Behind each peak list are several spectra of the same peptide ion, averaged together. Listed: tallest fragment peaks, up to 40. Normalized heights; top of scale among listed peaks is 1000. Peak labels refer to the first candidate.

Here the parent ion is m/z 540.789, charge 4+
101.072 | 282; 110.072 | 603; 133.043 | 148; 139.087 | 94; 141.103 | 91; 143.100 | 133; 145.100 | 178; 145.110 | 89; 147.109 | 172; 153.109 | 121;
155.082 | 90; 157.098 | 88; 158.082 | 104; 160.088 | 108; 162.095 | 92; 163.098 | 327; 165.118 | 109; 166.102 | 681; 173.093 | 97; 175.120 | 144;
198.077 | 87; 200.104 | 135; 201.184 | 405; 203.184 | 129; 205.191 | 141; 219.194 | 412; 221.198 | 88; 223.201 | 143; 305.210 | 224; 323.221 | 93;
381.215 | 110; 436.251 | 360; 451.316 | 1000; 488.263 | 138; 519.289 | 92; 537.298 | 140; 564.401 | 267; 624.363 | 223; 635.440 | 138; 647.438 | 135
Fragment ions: 451.316 = y1+ | 436.251 = b1+ | 101.072 = imm. Q | 564.401 = y2+ | 305.210 = cleaved tag | 133.043 = imm. C(cam) | 537.298 = b2+ | 635.440 = y3+ | 519.289 = b2-H2O+
Interpretation: (+304.21)-MTSC(+57.02)NQQATAQALK(+304.21), 90%
Modifications: an iTRAQ 8-plex tag on the N-terminus, carbamidomethylation on C4 and an iTRAQ 8-plex tag on K14
Formula: C75[13C]14H154N26[15N]2O29S2
Monoisotopic mass: 2159.1288 Da
Explained intensity: 32%
Bonds covered: 5 of 13
Organism: Escherichia coli
Order taken from the database: S3-Q11

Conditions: The origin of the sample is Escherichia coli. MS/MS fragmentation: HCD.